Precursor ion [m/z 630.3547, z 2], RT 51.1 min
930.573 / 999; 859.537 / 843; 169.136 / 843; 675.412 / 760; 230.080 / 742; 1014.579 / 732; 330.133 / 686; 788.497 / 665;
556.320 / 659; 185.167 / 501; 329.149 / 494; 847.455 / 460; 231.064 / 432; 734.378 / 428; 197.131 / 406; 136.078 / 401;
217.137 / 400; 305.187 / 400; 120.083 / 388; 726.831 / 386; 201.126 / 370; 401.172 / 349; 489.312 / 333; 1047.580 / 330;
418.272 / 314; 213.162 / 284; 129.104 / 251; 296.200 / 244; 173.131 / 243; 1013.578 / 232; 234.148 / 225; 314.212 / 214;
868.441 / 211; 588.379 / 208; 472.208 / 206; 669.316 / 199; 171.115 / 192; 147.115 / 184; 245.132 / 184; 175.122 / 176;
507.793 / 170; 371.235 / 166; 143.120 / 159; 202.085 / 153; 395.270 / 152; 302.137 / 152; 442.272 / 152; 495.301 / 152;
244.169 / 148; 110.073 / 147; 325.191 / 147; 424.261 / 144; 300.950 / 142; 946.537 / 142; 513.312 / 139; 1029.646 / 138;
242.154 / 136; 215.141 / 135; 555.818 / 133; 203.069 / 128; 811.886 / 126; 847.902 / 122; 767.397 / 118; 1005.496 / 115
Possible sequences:
  N[+0.9840]DVAALSVAIASK (confidence 0.95)
Molecular formula: C54H94N14O20
Calculated monoisotopic mass: 1258.6769 Da
Precursor mass error: +14.3 ppm
Neutral mass: 1258.695 Da
Stretches of unproven order: N1-D2
Interpreted peaks: 930.573 [y10], 859.537 [y9], 675.412 [y7], 330.133 [b3], 788.497 [y8], 231.064 [b2], 305.187 [y3], 401.172 [b4], 489.312 [y5], 418.272 [y4], 129.104 [y1-18], 234.148 [y2], 588.379 [y6], 472.208 [b5], 147.115 [y1], 371.235 [int(ALSV)], 302.137 [a3], 1029.646 [y11], 242.154 [int(VAA)], 203.069 [a2]

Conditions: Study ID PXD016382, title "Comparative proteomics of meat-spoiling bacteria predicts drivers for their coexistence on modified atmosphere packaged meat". Protease: trypsin. Precursors were fragmented using HCD; instrument: Q Exactive HF-X.